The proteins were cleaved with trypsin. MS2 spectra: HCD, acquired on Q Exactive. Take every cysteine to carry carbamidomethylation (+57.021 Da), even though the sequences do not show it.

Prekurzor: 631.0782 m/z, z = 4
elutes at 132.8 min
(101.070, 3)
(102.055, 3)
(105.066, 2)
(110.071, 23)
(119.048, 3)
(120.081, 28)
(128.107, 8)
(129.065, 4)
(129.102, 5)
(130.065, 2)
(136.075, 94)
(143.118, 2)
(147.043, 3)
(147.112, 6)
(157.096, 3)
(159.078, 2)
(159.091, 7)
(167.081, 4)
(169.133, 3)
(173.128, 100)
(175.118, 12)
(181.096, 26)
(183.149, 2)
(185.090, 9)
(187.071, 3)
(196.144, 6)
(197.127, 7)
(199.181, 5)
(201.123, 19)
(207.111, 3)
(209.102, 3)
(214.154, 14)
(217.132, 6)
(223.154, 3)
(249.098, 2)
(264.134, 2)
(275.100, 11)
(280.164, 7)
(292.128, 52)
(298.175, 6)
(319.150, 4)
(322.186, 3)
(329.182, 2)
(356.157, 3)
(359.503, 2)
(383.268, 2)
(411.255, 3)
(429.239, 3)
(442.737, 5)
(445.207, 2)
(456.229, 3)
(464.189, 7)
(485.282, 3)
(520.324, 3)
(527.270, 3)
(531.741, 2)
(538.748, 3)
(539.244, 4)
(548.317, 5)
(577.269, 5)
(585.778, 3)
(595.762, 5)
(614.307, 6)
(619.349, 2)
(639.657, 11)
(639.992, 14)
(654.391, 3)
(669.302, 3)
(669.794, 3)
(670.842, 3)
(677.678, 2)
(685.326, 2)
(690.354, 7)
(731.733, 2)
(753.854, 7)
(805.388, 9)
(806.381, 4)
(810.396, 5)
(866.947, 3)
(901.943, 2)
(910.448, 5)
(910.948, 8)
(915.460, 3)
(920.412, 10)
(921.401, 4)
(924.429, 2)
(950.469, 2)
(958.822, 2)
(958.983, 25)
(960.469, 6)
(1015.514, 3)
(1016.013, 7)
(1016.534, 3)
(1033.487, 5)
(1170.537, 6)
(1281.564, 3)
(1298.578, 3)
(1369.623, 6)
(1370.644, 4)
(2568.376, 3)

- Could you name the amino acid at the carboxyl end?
  Arginine, i.e. R.

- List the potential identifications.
  SIYQIPSILHAQHLDDLICER
How sure: 0.99

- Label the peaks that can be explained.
  y1 (175.118), y3 (464.189), y4 (577.269), y5 (690.354), y6 (805.388), y7 (920.412), y8 (1033.487), y9 (1170.537), y9(2+) (585.778), y11 (1369.623), y11(2+) (685.326), y12(2+) (753.854), y13(2+) (810.396), y14(2+) (866.947), y15(2+) (910.448), y16(2+) (958.983), y16(3+) (639.657), y17(2+) (1015.514), b2 (201.123), y10-NH3 (1281.564), y15-NH3(2+) (901.943), y16-NH3(2+) (950.469), a2 (173.128), int PS-CO (157.096), int PS-H2O (167.081), int PS (185.090), int HA (209.102), int YQ-CO (264.134), int IPS-H2O (280.164), int YQ (292.128), int IPS (298.175), int LHA (322.186), int IPSI (411.255), int PSILH (548.317), int PSILHA (619.349), immonium Q (101.070), immonium E (102.055), immonium H (110.071), immonium Y (136.075), y16(3+) 13C (639.992), y15(2+) 13C (910.948), y17(2+) 13C (1016.013)